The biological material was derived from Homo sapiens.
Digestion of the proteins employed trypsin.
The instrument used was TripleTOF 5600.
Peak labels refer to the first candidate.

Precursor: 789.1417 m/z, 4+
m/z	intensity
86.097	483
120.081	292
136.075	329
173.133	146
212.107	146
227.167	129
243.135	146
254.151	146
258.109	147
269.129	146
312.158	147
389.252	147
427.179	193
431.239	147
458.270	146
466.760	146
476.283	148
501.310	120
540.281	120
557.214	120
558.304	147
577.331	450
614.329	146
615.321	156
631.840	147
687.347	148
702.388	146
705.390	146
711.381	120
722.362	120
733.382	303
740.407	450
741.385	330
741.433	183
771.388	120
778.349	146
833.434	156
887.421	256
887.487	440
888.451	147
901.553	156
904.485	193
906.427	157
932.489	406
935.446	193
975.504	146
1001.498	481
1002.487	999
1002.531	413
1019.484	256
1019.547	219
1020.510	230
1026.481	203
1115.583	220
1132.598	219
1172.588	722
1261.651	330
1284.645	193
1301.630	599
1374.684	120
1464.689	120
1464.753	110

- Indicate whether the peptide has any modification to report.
  No.

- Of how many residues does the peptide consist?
  Peptide length = 28 residues.

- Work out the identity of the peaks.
  389.252 y3 +ITR, 476.283 y4 +S, 577.331 y5 +T, 740.407 y6 +Y, 1002.487 y8 +DF, 1115.583 y9 +I, 1172.588 y10 +G, 1301.630 y11 +E, 1464.689 y12 +Y, 458.270 b4, 733.382 b7 +SST, 932.489 b9 +QA, 1132.598 b11 +SI, 1261.651 b12 +E, 614.329 b6-H2O, 615.321 b6-NH3, 1001.498 b10-H2O, 705.390 a7, 904.485 a9, 243.135 int. IE, 86.097 immonium L/I, 120.081 immonium F, 136.075 immonium Y

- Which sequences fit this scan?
  RTLSSSTQASIEIDSLYEGIDFYTSITR, confident, 99%

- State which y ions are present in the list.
  y3, y4, y5, y6, y8, y9, y10, y11 and y12.

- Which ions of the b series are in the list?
  b4, b7, b9, b11 and b12.

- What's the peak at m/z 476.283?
  The signal at m/z 476.283 corresponds to y4, namely the last 4 residues (SITR), charge 1+.